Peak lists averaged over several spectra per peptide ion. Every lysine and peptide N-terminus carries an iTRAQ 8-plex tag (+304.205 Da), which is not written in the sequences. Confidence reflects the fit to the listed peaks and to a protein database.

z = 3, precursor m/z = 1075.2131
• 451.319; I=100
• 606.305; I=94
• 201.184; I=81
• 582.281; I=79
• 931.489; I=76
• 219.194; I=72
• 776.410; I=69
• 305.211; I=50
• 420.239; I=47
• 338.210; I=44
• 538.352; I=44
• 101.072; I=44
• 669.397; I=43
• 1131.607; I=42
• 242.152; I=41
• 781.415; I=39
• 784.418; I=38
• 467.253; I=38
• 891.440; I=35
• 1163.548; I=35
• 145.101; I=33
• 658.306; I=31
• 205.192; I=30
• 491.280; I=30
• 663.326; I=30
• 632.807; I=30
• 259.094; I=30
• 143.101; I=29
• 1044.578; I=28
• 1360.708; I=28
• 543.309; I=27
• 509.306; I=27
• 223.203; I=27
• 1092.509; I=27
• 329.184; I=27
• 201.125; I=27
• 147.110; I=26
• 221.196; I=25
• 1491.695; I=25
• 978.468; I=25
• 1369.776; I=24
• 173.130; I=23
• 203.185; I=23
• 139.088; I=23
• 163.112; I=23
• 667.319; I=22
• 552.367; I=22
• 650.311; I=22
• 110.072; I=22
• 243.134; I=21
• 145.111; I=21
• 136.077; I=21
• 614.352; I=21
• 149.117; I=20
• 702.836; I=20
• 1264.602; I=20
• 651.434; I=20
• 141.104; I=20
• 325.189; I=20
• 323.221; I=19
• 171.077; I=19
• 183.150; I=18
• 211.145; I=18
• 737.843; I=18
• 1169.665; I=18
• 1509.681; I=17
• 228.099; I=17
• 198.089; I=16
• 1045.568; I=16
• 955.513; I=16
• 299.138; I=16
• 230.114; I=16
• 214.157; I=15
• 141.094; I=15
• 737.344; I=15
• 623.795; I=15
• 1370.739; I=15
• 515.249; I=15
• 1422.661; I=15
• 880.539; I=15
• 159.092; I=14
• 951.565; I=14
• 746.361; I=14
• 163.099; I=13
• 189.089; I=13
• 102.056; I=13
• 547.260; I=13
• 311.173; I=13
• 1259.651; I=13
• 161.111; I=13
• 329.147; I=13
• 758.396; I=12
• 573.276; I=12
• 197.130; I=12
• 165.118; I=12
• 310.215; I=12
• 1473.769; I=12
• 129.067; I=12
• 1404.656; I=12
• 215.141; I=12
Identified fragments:
451.319	y1 +K
538.352	y2 +S
669.397	y3 +M
784.418	y4 +D
931.489	y5 +F
1044.578	y6 +I
1131.607	y7 +S
1259.651	y8 +Q
1360.708	y9 +T
1473.769	y10 +L
420.239	b1 +D
491.280	b2 +A
606.305	b3 +N[+0.9840]
663.326	b4 +G
776.410	b5 +I
891.440	b6 +N[+0.9840]
978.468	b7 +S
1092.509	b8 +N
1163.548	b9 +A
1264.602	b10 +T
1422.661	b12 +SA
1509.681	b13 +S
758.396	b5-H2O
1404.656	b12-H2O
1491.695	b13-H2O
311.173	int SLQ-H2O
329.184	int SLQ
101.072	Imm-Q
305.211	tag ion
1045.568	y6 isotope
Match: DAN[+0.9840]GIN[+0.9840]SNATSASLQLTQSIFDMSK (99%)
Mods: deamidation on N3 and deamidation on N6
Theoretical neutral mass: 3222.6176 Da
Protein: Outer membrane protein TolC (tolC, P02930)
Location: 78-102

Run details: Species of origin: Escherichia coli. For these spectra the fragmentation method was HCD.